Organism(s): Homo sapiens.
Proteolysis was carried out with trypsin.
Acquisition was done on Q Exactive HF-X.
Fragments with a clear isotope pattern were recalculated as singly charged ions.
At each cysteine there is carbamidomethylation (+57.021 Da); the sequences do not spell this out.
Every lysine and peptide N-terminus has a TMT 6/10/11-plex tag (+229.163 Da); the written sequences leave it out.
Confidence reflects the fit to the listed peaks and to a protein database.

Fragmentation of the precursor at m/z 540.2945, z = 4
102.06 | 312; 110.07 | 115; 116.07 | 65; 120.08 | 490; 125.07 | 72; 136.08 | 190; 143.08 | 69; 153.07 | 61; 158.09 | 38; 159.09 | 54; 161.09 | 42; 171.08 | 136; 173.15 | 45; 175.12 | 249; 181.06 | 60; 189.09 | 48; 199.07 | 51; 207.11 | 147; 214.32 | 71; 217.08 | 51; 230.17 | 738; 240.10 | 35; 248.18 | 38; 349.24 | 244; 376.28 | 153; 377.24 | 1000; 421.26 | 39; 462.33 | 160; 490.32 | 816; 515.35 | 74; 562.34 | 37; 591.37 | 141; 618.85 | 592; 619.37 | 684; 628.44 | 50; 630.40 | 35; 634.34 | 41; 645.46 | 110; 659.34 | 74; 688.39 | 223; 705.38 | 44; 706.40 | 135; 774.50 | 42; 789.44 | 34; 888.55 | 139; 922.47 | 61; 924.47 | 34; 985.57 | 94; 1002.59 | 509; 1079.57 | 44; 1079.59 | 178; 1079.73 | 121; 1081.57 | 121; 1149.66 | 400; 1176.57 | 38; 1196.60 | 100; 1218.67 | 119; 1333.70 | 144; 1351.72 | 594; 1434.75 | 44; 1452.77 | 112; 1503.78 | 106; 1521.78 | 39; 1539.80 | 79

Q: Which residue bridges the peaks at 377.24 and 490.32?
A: The match is leucine or isoleucine (L/I): gap 113.08, residue mass 113.08.

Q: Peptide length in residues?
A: A total of 14 residues.

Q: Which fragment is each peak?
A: 175.12: y1 | 645.46: y3 | 774.50: y4 | 888.55: y5 | 1002.59: y6 | 1149.66: y7 | 618.85: y8^2 | 1351.72: y9 | 1452.77: y10 | 1539.80: y11 | 377.24: b1 | 490.32: b2 | 619.37: b3 | 706.40: b4 | 922.47: b6 | 158.09: y1-17 | 515.35: y2-17 | 628.44: y3-17 | 985.57: y6-17 | 1218.67: y8-18 | 1333.70: y9-18 | 1434.75: y10-18 | 1521.78: y11-18 | 688.39: b4-18 | 789.44: b5-18 | 349.24: a1 | 462.33: a2 | 591.37: a3 | 1079.59: prec^2 | 161.09: ST-28 internal | 171.08: ST-18 internal | 189.09: ST internal | 199.07: ES-18 internal | 217.08: ES internal | 102.06: immonium E | 120.08: immonium F | 230.17: intact tag

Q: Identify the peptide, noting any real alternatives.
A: FLESTDSFNNELKR (99%)

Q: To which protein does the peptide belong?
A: SWI/SNF-related matrix-associated actin-dependent regulator of chromatin subfamily E member 1 (SMARCE1, Q969G3), residues 259 to 272.

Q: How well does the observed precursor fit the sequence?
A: Calc. m/z 540.2941, error +0.8 ppm.

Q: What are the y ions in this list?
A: y1, y3, y4, y5, y6, y7, y8, y9, y10 and y11.